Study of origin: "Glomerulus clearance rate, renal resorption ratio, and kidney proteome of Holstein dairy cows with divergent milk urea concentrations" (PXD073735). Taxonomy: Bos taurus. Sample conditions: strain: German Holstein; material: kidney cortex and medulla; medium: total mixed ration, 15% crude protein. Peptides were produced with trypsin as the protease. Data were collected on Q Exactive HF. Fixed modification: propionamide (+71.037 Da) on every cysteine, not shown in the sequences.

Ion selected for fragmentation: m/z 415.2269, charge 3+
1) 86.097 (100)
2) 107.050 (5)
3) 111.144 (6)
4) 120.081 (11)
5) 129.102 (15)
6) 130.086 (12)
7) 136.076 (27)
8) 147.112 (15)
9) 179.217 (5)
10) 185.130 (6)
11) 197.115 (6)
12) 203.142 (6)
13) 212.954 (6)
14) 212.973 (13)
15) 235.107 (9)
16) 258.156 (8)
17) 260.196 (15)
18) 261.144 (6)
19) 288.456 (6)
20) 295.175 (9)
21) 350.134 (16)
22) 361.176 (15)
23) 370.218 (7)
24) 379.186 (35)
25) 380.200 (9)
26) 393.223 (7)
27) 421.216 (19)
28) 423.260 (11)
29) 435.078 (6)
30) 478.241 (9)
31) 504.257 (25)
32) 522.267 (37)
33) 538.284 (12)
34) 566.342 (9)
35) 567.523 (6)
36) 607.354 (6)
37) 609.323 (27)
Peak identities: 147.112 is y1+ +K, 260.196 is y2+ +L, 423.260 is y3+ +Y, 538.284 is y4+ +D, 609.323 is y5+ +A, 258.156 is b2+ +RT, 421.216 is b3+ +Y, 522.267 is b4+ +T, 129.102 is y1-H2O+, 130.086 is y1-NH3+, 504.257 is b4-H2O+, 393.223 is a3+, 185.130 is LA internal, 350.134 is ADY internal, 86.097 is immonium L/I, 136.076 is immonium Y
Putative IDs:
#1 RTYTLADYLK | 0.99
Elemental formula: C57H90N14O17; Monoisotopic mass: 1242.6608 Da; Backbone bonds with an ion: 8 of 9; Source protein: Dipeptidyl peptidase 4 (DPP4, P81425); Residues: 40-49; Species: Bos taurus; Precursor neutral mass: 1242.659 Da